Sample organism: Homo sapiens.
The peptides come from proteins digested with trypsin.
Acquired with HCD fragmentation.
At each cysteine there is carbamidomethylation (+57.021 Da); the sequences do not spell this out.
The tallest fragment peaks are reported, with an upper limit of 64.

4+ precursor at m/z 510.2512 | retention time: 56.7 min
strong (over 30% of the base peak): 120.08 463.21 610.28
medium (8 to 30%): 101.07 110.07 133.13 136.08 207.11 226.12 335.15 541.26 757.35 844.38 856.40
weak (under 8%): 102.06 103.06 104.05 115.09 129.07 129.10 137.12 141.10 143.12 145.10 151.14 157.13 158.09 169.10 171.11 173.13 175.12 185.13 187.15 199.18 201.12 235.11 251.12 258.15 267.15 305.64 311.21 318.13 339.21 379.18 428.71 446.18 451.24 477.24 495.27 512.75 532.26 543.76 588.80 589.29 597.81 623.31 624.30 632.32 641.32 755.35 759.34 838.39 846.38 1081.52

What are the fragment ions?
175.12: y(1) +R, 335.15: y(2) +C, 463.21: y(3) +Q, 610.28: y(4) +F, 305.64: y(4)^2, 757.35: y(5) +F, 379.18: y(5)^2, 844.38: y(6) +S, 755.35: b(6), 856.40: b(7) +T, 428.71: b(7)^2, 512.75: b(9)^2 +PA, 1081.52: b(10) +G, 541.26: b(10)^2, 597.81: b(11)^2 +L, 641.32: b(12)^2 +S, 158.09: y(1)-NH3, 318.13: y(2)-NH3, 446.18: y(3)-NH3, 838.39: b(7)-H2O, 532.26: b(10)-H2O^2, 588.80: b(11)-H2O^2, 589.29: b(11)-NH3^2, 632.32: b(12)-H2O^2, 129.07: int AG, 141.10: int PA-CO, 143.12: int GL-CO, 169.10: int PA, 171.11: int GL, 173.13: int LS-CO, 201.12: int LS, 207.11: int SF-CO, 226.12: int PAG, 235.11: int SF, 258.15: int GLS, 339.21: int PAGL, 101.07: Imm-Q, 102.06: Imm-E, 104.05: Imm-M, 110.07: Imm-H, 120.08: Imm-F

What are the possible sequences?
{"KHQETMTPAGLSFFQCR": "99%"}

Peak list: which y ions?
y1, y2, y3, y4, y5 and y6.

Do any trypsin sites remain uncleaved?
1; cleavage was missed after K1.